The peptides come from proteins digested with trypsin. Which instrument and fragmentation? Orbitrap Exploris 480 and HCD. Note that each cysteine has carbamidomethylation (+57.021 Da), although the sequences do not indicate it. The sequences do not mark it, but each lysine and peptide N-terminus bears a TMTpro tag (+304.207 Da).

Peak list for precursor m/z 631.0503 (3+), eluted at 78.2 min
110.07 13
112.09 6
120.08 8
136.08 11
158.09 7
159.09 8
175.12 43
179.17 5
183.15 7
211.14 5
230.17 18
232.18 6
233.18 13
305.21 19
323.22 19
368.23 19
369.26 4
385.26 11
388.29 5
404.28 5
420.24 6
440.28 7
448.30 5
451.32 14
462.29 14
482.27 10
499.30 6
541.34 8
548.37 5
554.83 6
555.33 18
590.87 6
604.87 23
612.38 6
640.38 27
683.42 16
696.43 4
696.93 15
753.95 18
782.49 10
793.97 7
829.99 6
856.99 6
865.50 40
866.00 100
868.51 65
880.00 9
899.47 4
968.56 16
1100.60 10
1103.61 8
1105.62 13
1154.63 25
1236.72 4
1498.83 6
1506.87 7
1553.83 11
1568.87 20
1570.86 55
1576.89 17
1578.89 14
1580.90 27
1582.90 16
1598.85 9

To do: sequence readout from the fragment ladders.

A neutral mass of 1890.129 Da follows from the precursor at m/z 631.0503 with charge 3+.

Start at 19.018 (water plus a proton) and follow the y series from the C-terminus:
y1 175.12: +156.10 = R
y3 385.26: +210.14 = a gap that fits L/I + P (order open)
y4 499.30: +114.04 = N
y5 612.38: +113.08 = L/I
y6 683.42: +71.04 = A
y7 782.49: +99.07 = V
y8 968.56: +186.07 = W
y 1154.63: +186.07 = a gap that fits W, or A + D, or E + G (order open)
Spacing between the final y ion and MH+: 736.51 = K(+304.21) with the terminal +304.21

Reading, N- to C-terminus: K(186.07 Da)WVALN(210.14 Da)R (unresolved stretches are given as masses). Any L could be I.

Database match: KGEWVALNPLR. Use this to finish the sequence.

GE weighs 186.064, for the gap of 186.07.
PL weighs 210.137, for the gap of 210.14.
Peptide mass: 1890.134 Da (calculated).

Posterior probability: 99%
Matched peaks:
112.09  immonium R-NH3
158.09  y1-NH3
159.09  immonium W
175.12  y1
305.21  intact tag
368.23  y3-NH3
369.26  b1²⁺
385.26  y3
462.29  b3²⁺
482.27  y4-NH3
499.30  y4
555.33  b4²⁺
604.87  b5²⁺
612.38  y5
640.38  b6²⁺
683.42  y6
696.93  b7²⁺
753.95  b8²⁺
782.49  y7
793.97  b9-NH3²⁺
968.56  y8
1154.63  y10